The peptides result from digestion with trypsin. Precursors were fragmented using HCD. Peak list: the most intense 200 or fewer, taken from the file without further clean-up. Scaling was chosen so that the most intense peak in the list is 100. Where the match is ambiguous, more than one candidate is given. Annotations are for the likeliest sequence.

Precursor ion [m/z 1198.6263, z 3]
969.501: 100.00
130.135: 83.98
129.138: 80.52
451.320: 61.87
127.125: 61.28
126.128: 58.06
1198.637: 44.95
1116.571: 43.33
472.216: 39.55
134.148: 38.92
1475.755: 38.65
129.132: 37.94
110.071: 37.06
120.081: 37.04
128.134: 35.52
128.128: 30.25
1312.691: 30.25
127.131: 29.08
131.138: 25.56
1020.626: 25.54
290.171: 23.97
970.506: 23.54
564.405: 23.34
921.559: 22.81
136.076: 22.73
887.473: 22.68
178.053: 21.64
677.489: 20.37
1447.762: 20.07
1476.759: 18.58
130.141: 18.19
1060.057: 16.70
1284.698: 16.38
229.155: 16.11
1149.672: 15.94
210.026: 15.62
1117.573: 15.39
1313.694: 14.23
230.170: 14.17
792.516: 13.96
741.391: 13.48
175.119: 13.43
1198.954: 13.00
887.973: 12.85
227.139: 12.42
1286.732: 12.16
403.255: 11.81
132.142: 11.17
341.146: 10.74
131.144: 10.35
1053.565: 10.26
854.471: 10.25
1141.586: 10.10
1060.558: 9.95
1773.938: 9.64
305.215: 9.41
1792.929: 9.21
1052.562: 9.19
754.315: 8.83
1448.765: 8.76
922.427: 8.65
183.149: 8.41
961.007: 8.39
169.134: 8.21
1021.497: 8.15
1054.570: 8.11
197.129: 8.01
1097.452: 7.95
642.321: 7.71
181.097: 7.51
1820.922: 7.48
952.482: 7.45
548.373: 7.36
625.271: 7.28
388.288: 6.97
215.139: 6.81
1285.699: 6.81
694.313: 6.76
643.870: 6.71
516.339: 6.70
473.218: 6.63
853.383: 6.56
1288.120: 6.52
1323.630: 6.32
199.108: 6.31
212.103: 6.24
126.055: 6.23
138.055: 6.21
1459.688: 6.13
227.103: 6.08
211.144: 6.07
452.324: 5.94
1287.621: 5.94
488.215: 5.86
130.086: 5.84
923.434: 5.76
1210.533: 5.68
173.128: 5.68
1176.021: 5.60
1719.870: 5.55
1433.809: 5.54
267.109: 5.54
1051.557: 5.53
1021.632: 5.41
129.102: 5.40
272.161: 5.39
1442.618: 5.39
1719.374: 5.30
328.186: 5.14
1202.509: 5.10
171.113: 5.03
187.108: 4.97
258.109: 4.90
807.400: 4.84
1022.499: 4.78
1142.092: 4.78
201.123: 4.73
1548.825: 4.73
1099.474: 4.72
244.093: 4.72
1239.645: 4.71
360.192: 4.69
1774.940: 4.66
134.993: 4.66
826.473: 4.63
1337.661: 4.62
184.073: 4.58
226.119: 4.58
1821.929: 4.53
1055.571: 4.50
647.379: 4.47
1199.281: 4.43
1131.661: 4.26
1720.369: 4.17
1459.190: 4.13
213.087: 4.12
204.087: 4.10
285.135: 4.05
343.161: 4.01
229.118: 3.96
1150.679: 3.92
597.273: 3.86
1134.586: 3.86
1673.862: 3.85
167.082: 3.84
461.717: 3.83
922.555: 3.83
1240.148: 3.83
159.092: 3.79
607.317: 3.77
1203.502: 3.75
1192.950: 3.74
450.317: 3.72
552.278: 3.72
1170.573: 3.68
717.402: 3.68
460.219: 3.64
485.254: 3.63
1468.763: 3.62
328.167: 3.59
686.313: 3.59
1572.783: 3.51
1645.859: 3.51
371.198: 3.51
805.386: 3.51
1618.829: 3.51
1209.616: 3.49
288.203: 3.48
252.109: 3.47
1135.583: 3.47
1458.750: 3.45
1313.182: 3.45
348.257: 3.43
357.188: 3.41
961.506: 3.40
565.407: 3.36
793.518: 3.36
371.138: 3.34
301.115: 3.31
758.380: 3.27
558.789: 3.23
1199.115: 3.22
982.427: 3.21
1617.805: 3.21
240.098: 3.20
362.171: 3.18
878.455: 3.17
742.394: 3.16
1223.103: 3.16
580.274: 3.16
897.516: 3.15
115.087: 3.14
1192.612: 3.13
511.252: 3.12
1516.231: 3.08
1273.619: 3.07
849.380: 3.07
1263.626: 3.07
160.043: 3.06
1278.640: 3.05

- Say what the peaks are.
  451.320 y1+ +K(tmtpro); 564.405 y2+ +I; 677.489 y3+ +L; 792.516 y4+ +D; 921.559 y5+ +E; 1020.626 y6+ +V; 1149.672 y7+ +E; 1286.732 y8+ +H; 643.870 y8++; 1433.809 y9+ +F; 717.402 y9++; 1548.825 y10+ +D; 1773.938 y12+ +PQ; 887.473 y12++; 961.007 y13++ +F; 1060.057 y15++ +PT; 1141.586 y16++ +Y; 1239.645 y18++ +PV; 1719.374 y27++; 357.188 b3+ +RAE; 472.216 b4+ +D; 642.321 b6+ +GI; 741.391 b7+ +V; 371.198 b7++; 854.471 b8+ +L; 969.501 b9+ +D; 485.254 b9++; 1116.571 b10+ +F; 558.789 b10++; 607.317 b11++ +P; 1312.691 b12+ +V; 1475.755 b13+ +Y; 1673.862 b15+ +PT; 1820.922 b16+ +F; 1223.103 b21++; 1287.621 b22++ +E; 1459.190 b25++ +VED; 1131.661 y7-H2O+; 952.482 b9-NH3+; 1284.698 a12+; 1447.762 a13+; 1645.859 a15+; 1792.929 a16+; 1192.612 prec-H2O+++; 169.134 int(PV-CO); 171.113 int(GI); 181.097 int(PT-H2O); 197.129 int(PV); 199.108 int(PT); 201.123 int(LD-CO); 226.119 int(PQ); 229.118 int(LD); 244.093 int(QD); 267.109 int(HE); 285.135 int(FH); 328.186 int(VLD); 341.146 int(PQD); 360.192 int(PVY); 362.171 int(YPT); 488.215 int(FPQD); 625.271 int(PQDFH); 686.313 int(PTFPQD); 754.315 int(PQDFHE); 110.071 immonium H; 120.081 immonium F; 136.076 immonium Y; 305.215 intact tag; 126.128 tag reporter; 127.125 tag reporter; 127.131 tag reporter; 128.128 tag reporter; 128.134 tag reporter; 129.132 tag reporter; 129.138 tag reporter; 130.135 tag reporter; 130.141 tag reporter; 131.138 tag reporter; 131.144 tag reporter; 132.142 tag reporter; 134.148 tag reporter; 452.324 y1+ 13C; 473.218 b4+ 13C; 565.407 y2+ 13C; 742.394 b7+ 13C; 793.518 y4+ 13C; 887.973 y12++ 13C; 922.555 y5+ 13C; 961.506 y13++ 13C; 970.506 b9+ 13C; 1021.632 y6+ 13C; 1060.558 y15++ 13C; 1117.573 b10+ 13C; 1142.092 y16++ 13C; 1150.679 y7+ 13C; 1192.950 prec-H2O+++ 13C; 1240.148 y18++ 13C; 1285.699 a12+ 13C; 1288.120 b22++ 13C; 1313.694 b12+ 13C; 1448.765 a13+ 13C; 1459.688 b25++ 13C; 1476.759 b13+ 13C; 1719.870 y27++ 13C; 1720.369 y27++ 13C2; 1774.940 y12+ 13C; 1821.929 b16+ 13C

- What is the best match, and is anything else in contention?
  RAEDGIVLDFPVYPTFPQDFHEVEDLIK(tmtpro) (99%)